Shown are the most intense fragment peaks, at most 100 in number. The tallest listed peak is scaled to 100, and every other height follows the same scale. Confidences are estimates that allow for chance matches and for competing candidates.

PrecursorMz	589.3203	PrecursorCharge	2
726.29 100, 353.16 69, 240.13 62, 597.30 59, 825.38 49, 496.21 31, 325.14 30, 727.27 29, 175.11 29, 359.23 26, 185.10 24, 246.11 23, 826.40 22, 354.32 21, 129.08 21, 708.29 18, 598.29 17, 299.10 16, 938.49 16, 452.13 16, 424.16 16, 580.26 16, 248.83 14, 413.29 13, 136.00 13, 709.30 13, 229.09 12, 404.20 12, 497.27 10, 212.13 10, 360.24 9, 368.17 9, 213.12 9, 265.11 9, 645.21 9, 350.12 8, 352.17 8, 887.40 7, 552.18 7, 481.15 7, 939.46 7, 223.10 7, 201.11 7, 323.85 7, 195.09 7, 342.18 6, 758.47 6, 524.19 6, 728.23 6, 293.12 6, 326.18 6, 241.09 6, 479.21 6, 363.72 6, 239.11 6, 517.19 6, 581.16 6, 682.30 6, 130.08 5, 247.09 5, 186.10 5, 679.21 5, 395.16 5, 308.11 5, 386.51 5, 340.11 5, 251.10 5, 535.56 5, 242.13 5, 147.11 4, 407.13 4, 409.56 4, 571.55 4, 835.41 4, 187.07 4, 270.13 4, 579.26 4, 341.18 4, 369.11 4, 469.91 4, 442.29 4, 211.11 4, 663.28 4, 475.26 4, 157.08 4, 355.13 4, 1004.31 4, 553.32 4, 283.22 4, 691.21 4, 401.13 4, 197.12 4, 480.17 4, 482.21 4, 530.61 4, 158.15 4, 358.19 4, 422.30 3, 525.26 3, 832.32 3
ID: [Ammonia-loss]-QQLVETHLAR (confidence 0.99)
Modified residues: ammonia loss on the N-terminus | Calculated monoisotopic mass: 1176.6251 Da | Precursor error: +0.8 ppm | Bond coverage: 8 of 9 | Taxon: Rattus norvegicus | Precursor neutral mass: 1176.626 Da
Fragment assignments:
mz,ion
175.11,y1
246.11,y2
359.23,y3
496.21,y4
597.30,y5
299.10,y5²⁺
726.29,y6
825.38,y7
413.29,y7²⁺
938.49,y8
240.13,b2
353.16,b3
452.13,b4
682.30,b6
157.08,y1-H2O
229.09,y2-NH3
342.18,y3-NH3
479.21,y4-NH3
579.26,y5-H2O
708.29,y6-H2O
404.20,y7-H2O²⁺
223.10,b2-NH3
212.13,a2
325.14,a3
424.16,a4
354.32,b3 isotope
360.24,y3 isotope
497.27,y4 isotope
598.29,y5 isotope
727.27,y6 isotope
826.40,y7 isotope
939.46,y8 isotope

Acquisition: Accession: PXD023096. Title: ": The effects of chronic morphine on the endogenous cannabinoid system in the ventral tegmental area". Biological source: Rattus norvegicus. The sample: strain: Sprague Dawley; material: ventral tegmental area tissue; extract: RIPA lysate, SDS-PAGE in-gel trypsin digest. The mass spectrometer used for acquisition was Orbitrap Fusion Lumos. Fragment m/z values are accurate only to about 0.5.